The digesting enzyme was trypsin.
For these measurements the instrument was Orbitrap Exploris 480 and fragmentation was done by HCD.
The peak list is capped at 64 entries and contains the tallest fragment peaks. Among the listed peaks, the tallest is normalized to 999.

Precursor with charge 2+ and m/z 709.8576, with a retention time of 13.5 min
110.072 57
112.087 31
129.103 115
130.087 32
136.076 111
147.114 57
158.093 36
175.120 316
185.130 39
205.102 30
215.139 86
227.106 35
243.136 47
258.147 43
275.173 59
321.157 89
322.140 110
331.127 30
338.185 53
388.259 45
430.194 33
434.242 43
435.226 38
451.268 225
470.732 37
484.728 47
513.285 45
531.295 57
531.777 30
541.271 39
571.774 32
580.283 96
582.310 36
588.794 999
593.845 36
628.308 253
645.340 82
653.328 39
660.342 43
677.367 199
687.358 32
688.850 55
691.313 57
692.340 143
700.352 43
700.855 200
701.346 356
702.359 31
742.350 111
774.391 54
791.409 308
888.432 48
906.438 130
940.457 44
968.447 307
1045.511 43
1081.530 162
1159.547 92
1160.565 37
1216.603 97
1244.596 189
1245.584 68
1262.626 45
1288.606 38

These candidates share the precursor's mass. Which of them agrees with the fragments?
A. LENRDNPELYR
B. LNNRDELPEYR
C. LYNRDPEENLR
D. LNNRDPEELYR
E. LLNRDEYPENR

Candidate A: LENRDNPELYR.

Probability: 99%
Peak labels: 588.794 = y9(2+) | 701.346 = parent-NH3(2+) | 175.120 = y1 | 791.409 = y6 | 968.447 = b8 | 628.308 = b5 | 451.268 = y3 | 700.855 = parent-H2O(2+) | 677.367 = y5 | 1244.596 = b10 | 1081.530 = b9 | 906.438 = y7 | 136.076 = imm. Y | 742.350 = b6 | 1216.603 = a10 | 580.283 = y9-NH3(2+) | 1159.547 = y9-NH3 | 321.157 = y2-NH3 | 215.139 = a2 | 774.391 = y6-NH3 | 338.185 = y2 | 888.432 = y7-H2O | 243.136 = b2 | 484.728 = b8(2+) | 513.285 = b4 | 940.457 = a8 | 434.242 = y3-NH3 | 660.342 = y5-NH3 | 1045.511 = y8-NH3 | 541.271 = b9(2+) | 1288.606 = y10-NH3 | 158.093 = y1-NH3 | 227.106 = int PE | 112.087 = imm. R-NH3 | 531.777 = y8(2+)